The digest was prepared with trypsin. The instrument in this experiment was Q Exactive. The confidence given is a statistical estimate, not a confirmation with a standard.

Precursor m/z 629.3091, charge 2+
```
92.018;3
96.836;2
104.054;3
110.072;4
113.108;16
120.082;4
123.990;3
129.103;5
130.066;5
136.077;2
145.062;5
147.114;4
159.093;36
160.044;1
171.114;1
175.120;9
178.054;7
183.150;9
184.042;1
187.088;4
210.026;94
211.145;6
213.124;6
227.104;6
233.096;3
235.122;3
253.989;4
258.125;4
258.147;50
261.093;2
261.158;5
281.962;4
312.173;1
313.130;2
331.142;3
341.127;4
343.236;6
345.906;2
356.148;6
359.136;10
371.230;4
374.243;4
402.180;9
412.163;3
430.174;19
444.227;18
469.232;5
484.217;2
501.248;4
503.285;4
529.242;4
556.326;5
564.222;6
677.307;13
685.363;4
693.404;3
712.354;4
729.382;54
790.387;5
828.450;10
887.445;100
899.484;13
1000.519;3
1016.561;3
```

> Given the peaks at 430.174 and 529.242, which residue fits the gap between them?
The gap is 99.068, which matches valine (V), residue mass 99.068.

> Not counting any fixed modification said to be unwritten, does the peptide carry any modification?
Yes. What should be reported: deamidation on N1.

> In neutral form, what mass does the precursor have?
Taking the proton mass 1.00728 off the m/z and then multiplying by 2 gives 1256.604 Da.

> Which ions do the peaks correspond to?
[(729.382, "y6"), (159.093, "W immonium"), (430.174, "b4"), (899.484, "y8"), (828.450, "y7"), (359.136, "b3"), (402.180, "a4"), (356.148, "int(PEE)"), (129.103, "y1-H2O"), (261.158, "y2"), (145.062, "a2"), (469.232, "int(PEEL)"), (374.243, "y3"), (501.248, "a5"), (712.354, "y6-NH3"), (503.285, "y4"), (341.127, "b3-H2O"), (529.242, "b5"), (147.114, "y1"), (331.142, "a3"), (412.163, "b4-H2O")]

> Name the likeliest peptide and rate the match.
N(deam)GWAVPEELNK 98%

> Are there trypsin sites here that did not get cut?
Zero.

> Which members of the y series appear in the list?
y1, y2, y3, y4, y6, y7 and y8.